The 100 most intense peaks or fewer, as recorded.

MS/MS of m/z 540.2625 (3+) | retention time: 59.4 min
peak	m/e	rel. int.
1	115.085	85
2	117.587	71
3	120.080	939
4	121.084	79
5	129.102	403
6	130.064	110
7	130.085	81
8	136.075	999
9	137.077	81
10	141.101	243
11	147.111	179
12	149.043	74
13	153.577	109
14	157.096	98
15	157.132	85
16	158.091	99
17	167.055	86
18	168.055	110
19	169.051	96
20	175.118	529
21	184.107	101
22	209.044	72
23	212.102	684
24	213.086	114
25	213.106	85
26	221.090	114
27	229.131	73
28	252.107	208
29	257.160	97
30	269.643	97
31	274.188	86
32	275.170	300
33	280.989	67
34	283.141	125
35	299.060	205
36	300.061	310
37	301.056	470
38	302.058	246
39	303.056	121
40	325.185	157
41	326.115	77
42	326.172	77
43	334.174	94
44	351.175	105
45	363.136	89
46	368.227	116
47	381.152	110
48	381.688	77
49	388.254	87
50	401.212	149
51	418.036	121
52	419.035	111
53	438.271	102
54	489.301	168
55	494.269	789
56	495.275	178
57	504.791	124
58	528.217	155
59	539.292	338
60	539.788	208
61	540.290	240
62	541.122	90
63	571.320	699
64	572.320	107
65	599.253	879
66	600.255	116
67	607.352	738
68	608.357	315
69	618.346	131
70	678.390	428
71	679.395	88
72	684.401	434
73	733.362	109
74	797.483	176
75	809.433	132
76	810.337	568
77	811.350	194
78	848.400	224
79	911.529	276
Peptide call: HNEFAPNMALGYVR
P(correct): 99%
Mods: none
Calculated monoisotopic mass: 1617.7722 Da
Mass error: -4.0 ppm
Intensity explained: 48%
Bond coverage: 10 of 13
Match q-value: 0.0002
Stretches of unproven order: H1-N2, P6-N7, G11-Y12
Identified fragments: immonium F at 120.080, immonium F iso1 at 121.084, immonium Y at 136.075, immonium Y iso1 at 137.077, y1-NH3 at 158.091, y1 at 175.118, PN-CO internal at 184.107, PN internal at 212.102, PN internal iso1 at 213.106, GY internal at 221.090, b2 at 252.107, y2-NH3 at 257.160, y2 at 274.188, APN internal at 283.141, LGY internal at 334.174, b3-H2O at 363.136, b3 at 381.152, y4 at 494.269, y4 iso1 at 495.275, b4 at 528.217, b5 at 599.253, b5 iso1 at 600.255, y5 at 607.352, y5 iso1 at 608.357, y6 at 678.390, y6 iso1 at 679.395, y7 at 809.433
Probably co-isolated: MKGFFYDDETLGAK (3+, m/z 541.26): y1 at 147.111, y3 at 275.170, y4 at 388.254, y5 at 489.301, y6 at 618.346, y8 at 848.400

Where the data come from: The material is from Nitrospira moscoviensis. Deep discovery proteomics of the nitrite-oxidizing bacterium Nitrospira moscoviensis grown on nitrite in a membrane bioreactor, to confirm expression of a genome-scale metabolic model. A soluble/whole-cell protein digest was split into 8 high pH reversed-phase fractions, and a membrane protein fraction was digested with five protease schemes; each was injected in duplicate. The sample was digested using trypsin. Data acquired on Q Exactive.